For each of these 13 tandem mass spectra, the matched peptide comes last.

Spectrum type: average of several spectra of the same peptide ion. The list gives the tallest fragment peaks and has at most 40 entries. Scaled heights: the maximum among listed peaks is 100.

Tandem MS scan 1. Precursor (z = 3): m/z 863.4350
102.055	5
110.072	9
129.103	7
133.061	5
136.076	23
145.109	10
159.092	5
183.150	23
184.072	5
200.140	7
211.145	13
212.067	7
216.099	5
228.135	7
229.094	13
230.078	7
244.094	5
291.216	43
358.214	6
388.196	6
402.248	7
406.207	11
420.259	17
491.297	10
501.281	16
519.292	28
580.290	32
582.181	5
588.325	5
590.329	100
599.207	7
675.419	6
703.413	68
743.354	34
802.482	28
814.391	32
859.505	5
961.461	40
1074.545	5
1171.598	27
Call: (+144.10)-SSSLALVGTNNNDPIFAYC(+57.02)EK(+144.10) (very strong)
Mods: an iTRAQ 4-plex tag on the N-terminus, carbamidomethylation on C19 and an iTRAQ 4-plex tag on K21
Molecular formula: C107[13C]6H178N28[15N]2O37S
Cleavages seen: 14 of 20
Residues whose order the peaks leave open: S1-S3, T9-D13
Fragment annotation:
102.055	5	imm(E)
110.072	9	?
129.103	7	?
133.061	5	?
136.076	23	imm(Y)
145.109	10	whole tag
159.092	5	?
183.150	23	internal-PI-CO
184.072	5	?
200.140	7	?
211.145	13	internal-PI
212.067	7	?
216.099	5	internal-TN
228.135	7	?
229.094	13	internal-NN
230.078	7	internal-ND
244.094	5	?
291.216	43	y1
358.214	6	internal-PIF
388.196	6	b3-H2O
402.248	7	y2-H2O
406.207	11	b3
420.259	17	y2
491.297	10	a4
501.281	16	b4-H2O
519.292	28	b4
580.290	32	y3
582.181	5	?
588.325	5	?
590.329	100	b5
599.207	7	?
675.419	6	a6
703.413	68	b6
743.354	34	y4
802.482	28	b7
814.391	32	y5
859.505	5	b8
961.461	40	y6
1074.545	5	y7
1171.598	27	y8

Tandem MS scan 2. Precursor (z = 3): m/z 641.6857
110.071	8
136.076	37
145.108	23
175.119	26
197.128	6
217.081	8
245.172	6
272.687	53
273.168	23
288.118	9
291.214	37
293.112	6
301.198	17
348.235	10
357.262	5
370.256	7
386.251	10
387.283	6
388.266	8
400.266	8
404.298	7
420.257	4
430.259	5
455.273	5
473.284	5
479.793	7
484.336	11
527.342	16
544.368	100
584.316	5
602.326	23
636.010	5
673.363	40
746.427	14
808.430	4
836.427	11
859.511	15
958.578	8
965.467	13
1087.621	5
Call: (+144.10)-QISEAYEVLSDPK(+144.10)R (very strong)
Mods: an iTRAQ 4-plex tag on the N-terminus and an iTRAQ 4-plex tag on K13
Molecular formula: C79[13C]6H139N21[15N]2O27
Cleavages seen: 11 of 13
Residues whose order the peaks leave open: S10-D11, P12-K13
Fragment annotation:
110.071	8	?
136.076	37	imm(Y)
145.108	23	whole tag
175.119	26	y1
197.128	6	?
217.081	8	internal-SE
245.172	6	a1
272.687	53	y3++
273.168	23	b1
288.118	9	internal-SEA
291.214	37	?
293.112	6	internal-YE
301.198	17	?
348.235	10	?
357.262	5	?
370.256	7	internal-PK(+144.10)
386.251	10	b2
387.283	6	?
388.266	8	?
400.266	8	?
404.298	7	?
420.257	4	?
430.259	5	y6++
455.273	5	b3-H2O
473.284	5	b3
479.793	7	y7++
484.336	11	?
527.342	16	y3-NH3
544.368	100	y3
584.316	5	b4-H2O
602.326	23	b4
636.010	5	parent-NH3+++
673.363	40	b5
746.427	14	y5
808.430	4	a6
836.427	11	b6
859.511	15	y6
958.578	8	y7
965.467	13	b7
1087.621	5	y8

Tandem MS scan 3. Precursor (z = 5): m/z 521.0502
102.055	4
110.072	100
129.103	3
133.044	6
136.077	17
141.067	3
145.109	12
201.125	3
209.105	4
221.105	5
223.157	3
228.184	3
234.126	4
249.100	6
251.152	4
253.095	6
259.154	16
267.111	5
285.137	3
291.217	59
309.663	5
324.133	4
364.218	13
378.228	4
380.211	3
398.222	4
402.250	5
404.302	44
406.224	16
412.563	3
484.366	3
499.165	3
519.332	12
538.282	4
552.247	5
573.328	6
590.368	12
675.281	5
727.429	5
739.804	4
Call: (+144.10)-NFLNGC(+57.02)HDMDEHFLHADLK(+144.10) (strong)
Mods: an iTRAQ 4-plex tag on the N-terminus, carbamidomethylation on C6 and an iTRAQ 4-plex tag on K19
Molecular formula: C108[13C]6H169N31[15N]2O33S2
Cleavages seen: 7 of 18
Residues whose order the peaks leave open: L3-L14
Fragment annotation:
102.055	4	imm(E)
110.072	100	imm(H)
129.103	3	?
133.044	6	imm(C(cam))
136.077	17	?
141.067	3	?
145.109	12	whole tag
201.125	3	?
209.105	4	internal-HA
221.105	5	?
223.157	3	internal-LH-CO
228.184	3	?
234.126	4	?
249.100	6	internal-EH-H2O
251.152	4	internal-LH
253.095	6	internal-HD
259.154	16	b1
267.111	5	internal-EH
285.137	3	internal-HF
291.217	59	y1
309.663	5	?
324.133	4	internal-HAD
364.218	13	y5++
378.228	4	a2
380.211	3	?
398.222	4	internal-HFL
402.250	5	?
404.302	44	y2
406.224	16	b2
412.563	3	?
484.366	3	?
499.165	3	internal-HDMD
519.332	12	y3
538.282	4	?
552.247	5	?
573.328	6	?
590.368	12	y4
675.281	5	?
727.429	5	y5
739.804	4	?

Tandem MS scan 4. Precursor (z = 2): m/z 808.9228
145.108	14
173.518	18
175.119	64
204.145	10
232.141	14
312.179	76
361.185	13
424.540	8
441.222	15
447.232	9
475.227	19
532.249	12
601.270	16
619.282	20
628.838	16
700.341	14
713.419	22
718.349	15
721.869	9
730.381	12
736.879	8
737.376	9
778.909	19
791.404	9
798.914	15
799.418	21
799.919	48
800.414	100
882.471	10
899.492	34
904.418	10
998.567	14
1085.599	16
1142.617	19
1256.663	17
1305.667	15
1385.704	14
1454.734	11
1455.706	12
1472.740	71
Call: (+144.10)-SENGSVWK(+144.10)EHR (very strong)
Mods: an iTRAQ 4-plex tag on the N-terminus and an iTRAQ 4-plex tag on K8
Molecular formula: C64[13C]6H109N21[15N]2O21
Cleavages seen: 10 of 10
Residues whose order the peaks leave open: none
Fragment annotation:
145.108	14	whole tag
173.518	18	?
175.119	64	y1
204.145	10	a1
232.141	14	b1
312.179	76	y2
361.185	13	b2
424.540	8	?
441.222	15	y3
447.232	9	a3
475.227	19	b3
532.249	12	b4
601.270	16	b5-H2O
619.282	20	b5
628.838	16	y9++
700.341	14	b6-H2O
713.419	22	y4
718.349	15	b6
721.869	9	b10++
730.381	12	?
736.879	8	?
737.376	9	?
778.909	19	?
791.404	9	?
798.914	15	?
799.418	21	?
799.919	48	parent-H2O++
800.414	100	parent-NH3++
882.471	10	y5-NH3
899.492	34	y5
904.418	10	?
998.567	14	y6
1085.599	16	y7
1142.617	19	y8
1256.663	17	y9
1305.667	15	b9
1385.704	14	y10
1454.734	11	?
1455.706	12	?
1472.740	71	?

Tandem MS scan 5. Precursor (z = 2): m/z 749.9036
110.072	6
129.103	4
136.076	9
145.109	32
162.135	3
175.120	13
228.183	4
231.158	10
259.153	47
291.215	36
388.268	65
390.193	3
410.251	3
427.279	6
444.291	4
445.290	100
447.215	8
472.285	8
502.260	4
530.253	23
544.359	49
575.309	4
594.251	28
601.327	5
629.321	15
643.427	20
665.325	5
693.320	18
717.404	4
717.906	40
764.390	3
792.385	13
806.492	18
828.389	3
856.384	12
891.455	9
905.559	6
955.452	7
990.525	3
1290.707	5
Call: (+144.10)-NMGM(+15.99)VYVVGPK(+144.10) (very strong)
Mods: an iTRAQ 4-plex tag on the N-terminus, oxidation on M4 and an iTRAQ 4-plex tag on K11
Molecular formula: C61[13C]6H111N15[15N]2O17S2
Cleavages seen: 10 of 10
From protein: DNA/RNA-binding protein ALBA4 (ALBA4, A0A5K1K8Y8)
Residues whose order the peaks leave open: none
Fragment annotation:
110.072	6	?
129.103	4	?
136.076	9	imm(Y)
145.109	32	whole tag
162.135	3	?
175.120	13	?
228.183	4	?
231.158	10	a1
259.153	47	b1
291.215	36	y1
388.268	65	y2
390.193	3	b2
410.251	3	?
427.279	6	y3-H2O
444.291	4	?
445.290	100	y3
447.215	8	b3
472.285	8	?
502.260	4	?
530.253	23	b4-CH4SO
544.359	49	y4
575.309	4	?
594.251	28	b4
601.327	5	?
629.321	15	b5-CH4SO
643.427	20	y5
665.325	5	a5
693.320	18	b5
717.404	4	?
717.906	40	parent-CH4SO++
764.390	3	?
792.385	13	b6-CH4SO
806.492	18	y6
828.389	3	a6
856.384	12	b6
891.455	9	b7-CH4SO
905.559	6	y7
955.452	7	b7
990.525	3	b8-CH4SO
1290.707	5	?

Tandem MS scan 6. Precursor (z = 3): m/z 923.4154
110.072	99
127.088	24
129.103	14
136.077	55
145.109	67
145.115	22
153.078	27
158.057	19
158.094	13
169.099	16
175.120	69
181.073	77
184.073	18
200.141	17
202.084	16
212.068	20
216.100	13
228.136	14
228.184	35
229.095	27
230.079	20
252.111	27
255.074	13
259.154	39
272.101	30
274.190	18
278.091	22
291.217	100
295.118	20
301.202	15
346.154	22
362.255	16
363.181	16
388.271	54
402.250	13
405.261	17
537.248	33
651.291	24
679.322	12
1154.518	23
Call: (+144.10)-NYDNTMENK(+144.10)TDMMNVNNFER (strong)
Mods: an iTRAQ 4-plex tag on the N-terminus and an iTRAQ 4-plex tag on K9
Molecular formula: C108[13C]6H178N32[15N]2O40S3
Cleavages seen: 6 of 19
Residues whose order the peaks leave open: Y2-D3, T5-D11, M12-V15, N16-E19
Fragment annotation:
110.072	99	?
127.088	24	?
129.103	14	?
136.077	55	imm(Y)
145.109	67	whole tag
145.115	22	?
153.078	27	?
158.057	19	?
158.094	13	y1-NH3
169.099	16	?
175.120	69	y1
181.073	77	?
184.073	18	?
200.141	17	?
202.084	16	?
212.068	20	?
216.100	13	?
228.136	14	?
228.184	35	?
229.095	27	?
230.079	20	?
252.111	27	?
255.074	13	?
259.154	39	b1
272.101	30	?
274.190	18	?
278.091	22	?
291.217	100	?
295.118	20	?
301.202	15	?
346.154	22	?
362.255	16	?
363.181	16	?
388.271	54	?
402.250	13	?
405.261	17	?
537.248	33	b3
651.291	24	b4
679.322	12	y5
1154.518	23	y9

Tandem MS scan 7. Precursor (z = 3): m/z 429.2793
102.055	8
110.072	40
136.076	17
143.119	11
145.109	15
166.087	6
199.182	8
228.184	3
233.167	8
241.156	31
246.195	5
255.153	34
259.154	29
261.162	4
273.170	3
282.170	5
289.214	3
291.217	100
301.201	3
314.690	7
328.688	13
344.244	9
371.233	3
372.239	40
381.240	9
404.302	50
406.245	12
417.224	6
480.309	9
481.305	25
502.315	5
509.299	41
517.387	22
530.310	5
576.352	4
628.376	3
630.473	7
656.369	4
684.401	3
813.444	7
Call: (+144.10)-NIHFLLLK(+144.10) (very strong)
Mods: an iTRAQ 4-plex tag on the N-terminus and an iTRAQ 4-plex tag on K8
Molecular formula: C57[13C]6H104N14[15N]2O12
Cleavages seen: 7 of 7
Residues whose order the peaks leave open: none
Fragment annotation:
102.055	8	?
110.072	40	imm(H)
136.076	17	?
143.119	11	?
145.109	15	whole tag
166.087	6	?
199.182	8	?
228.184	3	?
233.167	8	internal-FL-CO
241.156	31	?
246.195	5	?
255.153	34	b3++
259.154	29	b1
261.162	4	internal-FL
273.170	3	?
282.170	5	?
289.214	3	?
291.217	100	y1
301.201	3	?
314.690	7	?
328.688	13	b4++
344.244	9	a2
371.233	3	?
372.239	40	b2
381.240	9	?
404.302	50	y2
406.245	12	?
417.224	6	?
480.309	9	?
481.305	25	a3
502.315	5	?
509.299	41	b3
517.387	22	y3
530.310	5	?
576.352	4	?
628.376	3	a4
630.473	7	y4
656.369	4	b4
684.401	3	?
813.444	7	?

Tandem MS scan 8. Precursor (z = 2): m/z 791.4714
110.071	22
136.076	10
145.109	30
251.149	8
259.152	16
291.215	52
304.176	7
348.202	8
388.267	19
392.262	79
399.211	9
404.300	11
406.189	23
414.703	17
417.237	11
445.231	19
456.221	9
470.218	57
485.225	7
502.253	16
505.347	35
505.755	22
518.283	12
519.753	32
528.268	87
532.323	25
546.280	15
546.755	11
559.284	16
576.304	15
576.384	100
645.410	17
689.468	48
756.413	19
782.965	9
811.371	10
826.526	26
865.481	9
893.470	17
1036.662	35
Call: (+144.10)-NWTPLHIAITK(+144.10) (very strong)
Mods: an iTRAQ 4-plex tag on the N-terminus and an iTRAQ 4-plex tag on K11
Molecular formula: C69[13C]6H120N18[15N]2O17
Cleavages seen: 9 of 10
Residues whose order the peaks leave open: P4-L5
Fragment annotation:
110.071	22	imm(H)
136.076	10	?
145.109	30	whole tag
251.149	8	internal-LH
259.152	16	b1
291.215	52	y1
304.176	7	?
348.202	8	internal-PLH
388.267	19	?
392.262	79	y2
399.211	9	?
404.300	11	?
406.189	23	?
414.703	17	?
417.237	11	a2
445.231	19	b2
456.221	9	?
470.218	57	?
485.225	7	?
502.253	16	?
505.347	35	y3
505.755	22	?
518.283	12	a3
519.753	32	?
528.268	87	b3-H2O
532.323	25	internal-PLHIA
546.280	15	b3
546.755	11	?
559.284	16	?
576.304	15	?
576.384	100	y4
645.410	17	internal-PLHIAI
689.468	48	y5
756.413	19	b5
782.965	9	?
811.371	10	?
826.526	26	y6
865.481	9	a6
893.470	17	b6
1036.662	35	y8

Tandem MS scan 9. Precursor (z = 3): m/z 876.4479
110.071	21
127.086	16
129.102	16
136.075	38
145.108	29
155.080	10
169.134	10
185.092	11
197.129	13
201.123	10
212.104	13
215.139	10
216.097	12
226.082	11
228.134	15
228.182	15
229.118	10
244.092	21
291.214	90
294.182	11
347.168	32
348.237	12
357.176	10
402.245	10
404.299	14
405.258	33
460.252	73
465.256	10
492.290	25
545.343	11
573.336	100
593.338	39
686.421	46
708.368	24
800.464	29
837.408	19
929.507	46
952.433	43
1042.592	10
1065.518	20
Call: (+144.10)-SDLIINELTTNGFIDEDTSNK(+144.10) (very strong)
Mods: an iTRAQ 4-plex tag on the N-terminus and an iTRAQ 4-plex tag on K21
Molecular formula: C107[13C]6H183N27[15N]2O42
Cleavages seen: 15 of 20
Residues whose order the peaks leave open: S1-D2, T9-F13
Fragment annotation:
110.071	21	?
127.086	16	?
129.102	16	?
136.075	38	?
145.108	29	whole tag
155.080	10	?
169.134	10	?
185.092	11	?
197.129	13	internal-LT-H2O
201.123	10	internal-DL-CO
212.104	13	?
215.139	10	internal-LT
216.097	12	internal-TN
226.082	11	internal-NE-H2O
228.134	15	internal-IN
228.182	15	?
229.118	10	internal-DL
244.092	21	internal-NE
291.214	90	y1
294.182	11	?
347.168	32	b2
348.237	12	?
357.176	10	internal-INE
402.245	10	?
404.299	14	?
405.258	33	y2
460.252	73	b3
465.256	10	?
492.290	25	y3
545.343	11	a4
573.336	100	b4
593.338	39	y4
686.421	46	b5
708.368	24	y5
800.464	29	b6
837.408	19	y6
929.507	46	b7
952.433	43	y7
1042.592	10	b8
1065.518	20	y8

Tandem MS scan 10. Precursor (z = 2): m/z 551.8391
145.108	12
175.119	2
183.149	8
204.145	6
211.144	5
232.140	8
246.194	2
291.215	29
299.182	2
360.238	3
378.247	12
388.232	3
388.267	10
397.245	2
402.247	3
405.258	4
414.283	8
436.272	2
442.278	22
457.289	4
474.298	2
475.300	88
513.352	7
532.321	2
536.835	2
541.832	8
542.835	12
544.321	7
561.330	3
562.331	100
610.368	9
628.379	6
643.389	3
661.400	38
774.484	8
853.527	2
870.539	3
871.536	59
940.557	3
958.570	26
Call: (+144.10)-SPLVSPSK(+144.10) (very strong)
Mods: an iTRAQ 4-plex tag on the N-terminus and an iTRAQ 4-plex tag on K8
Molecular formula: C44[13C]6H87N11[15N]2O14
Cleavages seen: 7 of 7
Residues whose order the peaks leave open: none
Fragment annotation:
145.108	12	whole tag
175.119	2	?
183.149	8	internal-PL-CO
204.145	6	a1
211.144	5	internal-PL
232.140	8	b1
246.194	2	?
291.215	29	y1
299.182	2	?
360.238	3	y2-H2O
378.247	12	y2
388.232	3	?
388.267	10	?
397.245	2	internal-PLVS
402.247	3	?
405.258	4	?
414.283	8	a3
436.272	2	y7++
442.278	22	b3
457.289	4	y3-H2O
474.298	2	?
475.300	88	y3
513.352	7	?
532.321	2	?
536.835	2	?
541.832	8	?
542.835	12	parent-H2O++
544.321	7	y4-H2O
561.330	3	?
562.331	100	y4
610.368	9	b5-H2O
628.379	6	b5
643.389	3	y5-H2O
661.400	38	y5
774.484	8	y6
853.527	2	y7-H2O
870.539	3	?
871.536	59	y7
940.557	3	?
958.570	26	?

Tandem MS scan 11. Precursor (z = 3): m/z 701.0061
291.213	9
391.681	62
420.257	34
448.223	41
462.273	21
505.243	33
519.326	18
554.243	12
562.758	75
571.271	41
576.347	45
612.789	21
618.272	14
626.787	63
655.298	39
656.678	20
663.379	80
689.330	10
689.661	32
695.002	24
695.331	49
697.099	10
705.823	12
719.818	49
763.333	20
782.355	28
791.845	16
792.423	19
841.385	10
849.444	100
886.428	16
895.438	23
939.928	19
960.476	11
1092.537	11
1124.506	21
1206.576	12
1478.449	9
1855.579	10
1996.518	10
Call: (+144.10)-QEHNELNDQGESGVEK(+144.10) (very strong)
Mods: an iTRAQ 4-plex tag on the N-terminus and an iTRAQ 4-plex tag on K16
Molecular formula: C80[13C]6H137N25[15N]2O34
Cleavages seen: 11 of 15
Residues whose order the peaks leave open: Q1-E5
Fragment annotation:
291.213	9	y1
391.681	62	b5++
420.257	34	y2
448.223	41	b6++
462.273	21	?
505.243	33	b7++
519.326	18	y3
554.243	12	b8-NH3++
562.758	75	b8++
571.271	41	?
576.347	45	y4
612.789	21	?
618.272	14	b9-NH3++
626.787	63	b9++
655.298	39	b10++
656.678	20	?
663.379	80	y5
689.330	10	?
689.661	32	?
695.002	24	parent-H2O+++
695.331	49	parent-NH3+++
697.099	10	?
705.823	12	?
719.818	49	b11++
763.333	20	b12++
782.355	28	b5
791.845	16	b13++
792.423	19	y6
841.385	10	b14++
849.444	100	y7
886.428	16	?
895.438	23	b6
939.928	19	?
960.476	11	y8-NH3
1092.537	11	y9
1124.506	21	b8
1206.576	12	y10
1478.449	9	?
1855.579	10	?
1996.518	10	?

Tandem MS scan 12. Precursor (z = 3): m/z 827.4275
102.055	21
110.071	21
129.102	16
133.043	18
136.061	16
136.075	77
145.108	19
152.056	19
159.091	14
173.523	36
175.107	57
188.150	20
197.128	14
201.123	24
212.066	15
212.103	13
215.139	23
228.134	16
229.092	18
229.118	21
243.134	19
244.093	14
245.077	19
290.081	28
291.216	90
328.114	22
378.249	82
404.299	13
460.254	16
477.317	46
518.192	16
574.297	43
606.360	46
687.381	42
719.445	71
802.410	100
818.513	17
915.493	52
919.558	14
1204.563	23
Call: (+144.10)-SVENIDIC(+57.02)EIDETVIEVSK(+144.10) (very strong)
Mods: an iTRAQ 4-plex tag on the N-terminus, carbamidomethylation on C8 and an iTRAQ 4-plex tag on K19
Molecular formula: C100[13C]6H178N24[15N]2O39S
Cleavages seen: 13 of 18
Residues whose order the peaks leave open: S1-E3, C8-E9, I10-E12
Fragment annotation:
102.055	21	imm(E)
110.071	21	?
129.102	16	?
133.043	18	imm(C(cam))
136.061	16	?
136.075	77	?
145.108	19	whole tag
152.056	19	?
159.091	14	?
173.523	36	?
175.107	57	?
188.150	20	?
197.128	14	?
201.123	24	internal-TV
212.066	15	?
212.103	13	?
215.139	23	internal-EI-CO
228.134	16	internal-NI
229.092	18	?
229.118	21	internal-VE
243.134	19	internal-EI
244.093	14	internal-EN
245.077	19	internal-DE
290.081	28	internal-C(+57.02)E
291.216	90	y1
328.114	22	?
378.249	82	y2
404.299	13	?
460.254	16	b3
477.317	46	y3
518.192	16	internal-DIC(+57.02)E
574.297	43	b4
606.360	46	y4
687.381	42	b5
719.445	71	y5
802.410	100	b6
818.513	17	y6
915.493	52	b7
919.558	14	y7
1204.563	23	b9

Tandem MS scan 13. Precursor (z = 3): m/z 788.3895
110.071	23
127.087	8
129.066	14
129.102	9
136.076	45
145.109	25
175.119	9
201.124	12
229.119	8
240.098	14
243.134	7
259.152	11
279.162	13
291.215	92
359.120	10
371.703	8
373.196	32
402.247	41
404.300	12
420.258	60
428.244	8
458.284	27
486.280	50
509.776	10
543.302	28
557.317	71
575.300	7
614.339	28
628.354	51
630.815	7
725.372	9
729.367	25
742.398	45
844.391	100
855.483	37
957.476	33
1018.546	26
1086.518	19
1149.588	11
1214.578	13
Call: (+144.10)-NNIGADDIEQMYLNAHEK(+144.10) (very strong)
Mods: an iTRAQ 4-plex tag on the N-terminus and an iTRAQ 4-plex tag on K18
Molecular formula: C95[13C]6H159N27[15N]2O34S
Cleavages seen: 17 of 17
Residues whose order the peaks leave open: none
Fragment annotation:
110.071	23	imm(H)
127.087	8	?
129.066	14	internal-GA
129.102	9	?
136.076	45	imm(Y)
145.109	25	whole tag
175.119	9	?
201.124	12	internal-DI-CO
229.119	8	internal-DI
240.098	14	?
243.134	7	internal-IE
259.152	11	b1
279.162	13	y3++
291.215	92	y1
359.120	10	internal-GADD
371.703	8	y5++
373.196	32	b2
402.247	41	y2-H2O
404.300	12	?
420.258	60	y2
428.244	8	y6++
458.284	27	a3
486.280	50	b3
509.776	10	y7++
543.302	28	b4
557.317	71	y3
575.300	7	y8++
614.339	28	b5
628.354	51	y4
630.815	7	y9-NH3++
725.372	9	y5-NH3
729.367	25	b6
742.398	45	y5
844.391	100	b7
855.483	37	y6
957.476	33	b8
1018.546	26	y7
1086.518	19	b9
1149.588	11	y8
1214.578	13	b10

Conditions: Sample organism: Plasmodium falciparum. The experiment used HCD for fragmentation.